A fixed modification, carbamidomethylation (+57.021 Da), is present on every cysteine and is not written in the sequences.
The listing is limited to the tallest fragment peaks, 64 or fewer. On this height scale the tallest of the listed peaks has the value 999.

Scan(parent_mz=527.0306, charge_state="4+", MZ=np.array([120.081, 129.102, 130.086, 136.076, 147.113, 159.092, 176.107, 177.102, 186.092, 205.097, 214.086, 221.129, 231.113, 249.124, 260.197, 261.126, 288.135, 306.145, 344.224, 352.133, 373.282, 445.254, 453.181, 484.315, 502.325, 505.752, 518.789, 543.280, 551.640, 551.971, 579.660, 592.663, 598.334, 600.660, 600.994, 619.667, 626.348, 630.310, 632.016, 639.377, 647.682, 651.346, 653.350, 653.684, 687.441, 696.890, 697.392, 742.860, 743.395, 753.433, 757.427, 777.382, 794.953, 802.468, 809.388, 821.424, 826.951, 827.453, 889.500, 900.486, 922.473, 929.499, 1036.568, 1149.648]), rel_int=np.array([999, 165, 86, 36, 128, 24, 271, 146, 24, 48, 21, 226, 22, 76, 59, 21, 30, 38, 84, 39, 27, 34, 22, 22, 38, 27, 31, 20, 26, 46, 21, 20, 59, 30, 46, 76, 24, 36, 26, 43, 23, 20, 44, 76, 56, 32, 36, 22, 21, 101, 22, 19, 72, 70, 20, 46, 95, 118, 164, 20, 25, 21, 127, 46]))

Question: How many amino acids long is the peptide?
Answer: It has 18 residues.

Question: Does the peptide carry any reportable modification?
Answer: Yes. On the peptide: oxidation on M5.

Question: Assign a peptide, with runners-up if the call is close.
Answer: FTGFM[Oxidation]LDKLFSDGKEIIK
Match probability: 99%

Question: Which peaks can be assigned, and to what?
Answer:
120.081,immonium F
129.102,y1-18
130.086,y1-17
147.113,y1
177.102,internal GF-28
205.097,internal GF
221.129,a2
231.113,b2-18
249.124,b2
260.197,y2
261.126,internal M[Oxidation]L
288.135,b3-18
306.145,b3
344.224,y6^2
352.133,internal GFM[Oxidation]
373.282,y3
445.254,y8^2
453.181,internal TGFM[Oxidation]
484.315,y4-18
502.325,y4
518.789,y9^2
551.640,y14^3
551.971,y14^3 13C
600.660,y15^3
600.994,y15^3 13C
619.667,y16^3
639.377,y11^2
653.350,y17^3
653.684,y17^3 13C
687.441,y6
696.890,y12^2
697.392,y12^2 13C
753.433,y13^2
794.953,y14-64^2
802.468,y7
826.951,y14^2
827.453,y14^2 13C
889.500,y8
900.486,y15^2
1036.568,y9
1149.648,y10

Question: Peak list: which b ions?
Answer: b2 and b3.

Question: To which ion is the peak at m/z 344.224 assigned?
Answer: Peak m/z 344.224 -> y6^2: the last 6 residues (GKEIIK), charge 2+.